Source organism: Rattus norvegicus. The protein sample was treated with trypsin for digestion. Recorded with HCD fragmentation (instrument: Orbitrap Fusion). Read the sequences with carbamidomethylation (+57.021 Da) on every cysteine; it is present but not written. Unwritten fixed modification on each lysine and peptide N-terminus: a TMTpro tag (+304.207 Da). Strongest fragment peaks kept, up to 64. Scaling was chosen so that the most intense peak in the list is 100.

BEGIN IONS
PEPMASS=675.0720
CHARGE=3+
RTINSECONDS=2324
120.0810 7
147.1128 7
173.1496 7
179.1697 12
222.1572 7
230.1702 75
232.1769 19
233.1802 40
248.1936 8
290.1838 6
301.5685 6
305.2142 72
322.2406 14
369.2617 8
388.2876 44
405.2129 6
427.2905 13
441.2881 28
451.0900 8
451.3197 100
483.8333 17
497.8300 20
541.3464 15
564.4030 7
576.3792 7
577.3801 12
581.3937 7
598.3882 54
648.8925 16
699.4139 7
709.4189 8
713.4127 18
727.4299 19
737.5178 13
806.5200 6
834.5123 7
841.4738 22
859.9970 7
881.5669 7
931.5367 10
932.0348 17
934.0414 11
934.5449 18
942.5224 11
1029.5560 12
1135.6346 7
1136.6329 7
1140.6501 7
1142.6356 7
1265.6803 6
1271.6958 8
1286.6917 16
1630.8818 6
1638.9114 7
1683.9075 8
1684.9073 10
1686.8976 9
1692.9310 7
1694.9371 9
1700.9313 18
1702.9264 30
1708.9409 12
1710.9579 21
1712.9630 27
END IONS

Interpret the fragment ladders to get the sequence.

Since the precursor at m/z 675.0720 has charge 3+, its neutral mass is 2022.194 Da.

For the y series, read from the C-terminus and start from water plus a proton (19.018):
y1 451.3197: +432.3019 = K(+304.21)
y2 598.3882: +147.0685 = F
y3 727.4299: +129.0417 = E
y4 841.4738: +114.0439 = N
y5 942.5224: +101.0486 = T
y6 1029.5560: +87.0336 = S
y7 1142.6356: +113.0796 = L/I
y9 1286.6917: +144.0561 = a gap that could be G + S
Last y ion to MH+: 736.51 = K(+304.21) with the terminal +304.21

b ions in order from the N-terminus, measured from a proton (1.007):
b1 737.5178: +736.5105 = K(+304.21) with the terminal +304.21
b3 881.5669: +144.0491 = a gap that could be G + S

From these steps alone: K[144.0491]LSTNEFK. Each L may be isoleucine.

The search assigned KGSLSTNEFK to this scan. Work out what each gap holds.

144.0491: GS, 144.053 by calculation
Its calculated mass is 2022.193 Da, and the precursor gives 2022.194.

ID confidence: 99%
Fragment matches: 451.3197 y1, 598.3882 y2, 727.4299 y3, 841.4738 y4, 942.5224 y5, 1029.5560 y6, 1142.6356 y7, 1286.6917 y9, 737.5178 b1, 369.2617 b1²⁺, 881.5669 b3, 441.2881 b3²⁺, 497.8300 b4²⁺, 541.3464 b5²⁺, 648.8925 b7²⁺, 713.4127 b8²⁺, 709.4189 y3-H2O, 120.0810 imm(F), 305.2142 whole tag